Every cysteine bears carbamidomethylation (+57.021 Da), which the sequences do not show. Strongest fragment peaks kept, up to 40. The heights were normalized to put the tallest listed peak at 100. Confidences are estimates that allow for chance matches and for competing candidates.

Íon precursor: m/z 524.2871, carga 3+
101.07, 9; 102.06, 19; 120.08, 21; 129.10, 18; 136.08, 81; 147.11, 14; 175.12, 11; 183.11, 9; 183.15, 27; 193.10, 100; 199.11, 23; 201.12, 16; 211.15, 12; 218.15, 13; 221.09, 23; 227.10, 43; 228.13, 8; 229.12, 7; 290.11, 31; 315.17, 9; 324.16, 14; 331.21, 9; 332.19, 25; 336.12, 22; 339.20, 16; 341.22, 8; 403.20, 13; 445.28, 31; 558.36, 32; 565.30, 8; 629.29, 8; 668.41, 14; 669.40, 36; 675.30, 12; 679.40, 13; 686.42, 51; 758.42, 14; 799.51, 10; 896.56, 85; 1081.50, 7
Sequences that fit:
  GYS(fo)LPEPIQLLNAK	uncertain
  (fo)-GYSLPEPIQLLNAK	outside chance
Neutral mass: 1569.839 Da
Matched peaks, assuming the first: 147.11 [y1 +K] | 218.15 [y2 +A] | 332.19 [y3 +N] | 445.28 [y4 +L] | 558.36 [y5 +L] | 686.42 [y6 +Q] | 799.51 [y7 +I] | 896.56 [y8 +P] | 221.09 [b2 +GY] | 336.12 [b3 +S(fo)] | 675.30 [b6 +LPE] | 129.10 [y1-H2O] | 201.12 [y2-NH3] | 315.17 [y3-NH3] | 669.40 [y6-NH3] | 193.10 [a2] | 183.15 [LP-CO internal] | 199.11 [PE-CO internal] | 211.15 [LP internal] | 227.10 [PE internal] | 228.13 [LN internal] | 229.12 [S(fo)L internal] | 324.16 [PEP internal] | 339.20 [PIQ internal] | 341.22 [LLN internal] | 101.07 [immonium Q] | 102.06 [immonium E] | 136.08 [immonium Y]

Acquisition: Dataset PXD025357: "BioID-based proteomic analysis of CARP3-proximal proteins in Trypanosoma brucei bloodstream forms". Sample source (organism): Trypanosoma brucei. Recorded for this sample: material: cells; time: bloodstream form. The enzyme used for digestion was trypsin. The peptides were measured on Q Exactive. The peak lists were processed by MaxQuant, which moves fragments of known charge to their 1+ m/z.